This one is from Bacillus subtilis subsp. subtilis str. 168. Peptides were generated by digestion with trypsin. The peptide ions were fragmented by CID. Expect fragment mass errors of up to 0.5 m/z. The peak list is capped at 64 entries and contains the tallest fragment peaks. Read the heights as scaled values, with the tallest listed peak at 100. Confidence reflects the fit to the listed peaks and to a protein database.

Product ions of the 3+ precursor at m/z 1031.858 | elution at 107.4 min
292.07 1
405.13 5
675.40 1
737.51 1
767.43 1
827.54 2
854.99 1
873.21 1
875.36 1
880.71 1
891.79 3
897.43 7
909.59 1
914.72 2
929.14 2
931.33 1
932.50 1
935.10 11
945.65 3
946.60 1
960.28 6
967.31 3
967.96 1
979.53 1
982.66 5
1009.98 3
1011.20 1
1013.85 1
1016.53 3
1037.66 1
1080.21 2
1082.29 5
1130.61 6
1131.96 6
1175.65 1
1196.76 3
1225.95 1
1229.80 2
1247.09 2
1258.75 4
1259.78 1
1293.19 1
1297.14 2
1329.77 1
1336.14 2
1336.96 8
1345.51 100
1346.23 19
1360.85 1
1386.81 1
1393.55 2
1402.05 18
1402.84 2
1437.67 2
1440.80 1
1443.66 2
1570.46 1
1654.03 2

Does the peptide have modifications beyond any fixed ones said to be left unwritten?
Yep: carbamidomethylation on the N-terminus.

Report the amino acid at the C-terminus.
Lysine [K].

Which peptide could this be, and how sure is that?
(+57.02)-YALPNSEVMIHQPLGGAQGQATEIEIAAK [highly likely]

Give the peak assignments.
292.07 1 n/a
405.13 5 b3+
675.40 1 n/a
737.51 1 n/a
767.43 1 n/a
827.54 2 y17++
854.99 1 n/a
873.21 1 n/a
875.36 1 n/a
880.71 1 n/a
891.79 3 y18++
897.43 7 y26+++
909.59 1 n/a
914.72 2 n/a
929.14 2 n/a
931.33 1 n/a
932.50 1 n/a
935.10 11 y27+++
945.65 3 y9+
946.60 1 y9+ isotope
960.28 6 y19++
967.31 3 n/a
967.96 1 n/a
979.53 1 n/a
982.66 5 b18++
1009.98 3 n/a
1011.20 1 n/a
1013.85 1 n/a
1016.53 3 y20++
1037.66 1 n/a
1080.21 2 n/a
1082.29 5 y21++
1130.61 6 y11+
1131.96 6 y22++
1175.65 1 n/a
1196.76 3 n/a
1225.95 1 n/a
1229.80 2 n/a
1247.09 2 n/a
1258.75 4 y12+
1259.78 1 y12+ isotope
1293.19 1 n/a
1297.14 2 n/a
1329.77 1 n/a
1336.14 2 n/a
1336.96 8 n/a
1345.51 100 y26++
1346.23 19 b25++
1360.85 1 n/a
1386.81 1 n/a
1393.55 2 n/a
1402.05 18 y27++
1402.84 2 n/a
1437.67 2 n/a
1440.80 1 n/a
1443.66 2 n/a
1570.46 1 n/a
1654.03 2 y17+

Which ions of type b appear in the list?
b3, b18 and b25.

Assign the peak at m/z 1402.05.
m/z 1402.05 is labelled y27++, which refers to the last 27 residues (LPNSEVMIHQPLGGAQGQATEIEIAAK), charge 2+.

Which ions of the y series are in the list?
y9, y11, y12, y17, y18, y19, y20, y21, y22, y26 and y27.

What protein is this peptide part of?
ATP-dependent Clp protease proteolytic subunit (clpP, P80244), residues 113 to 141.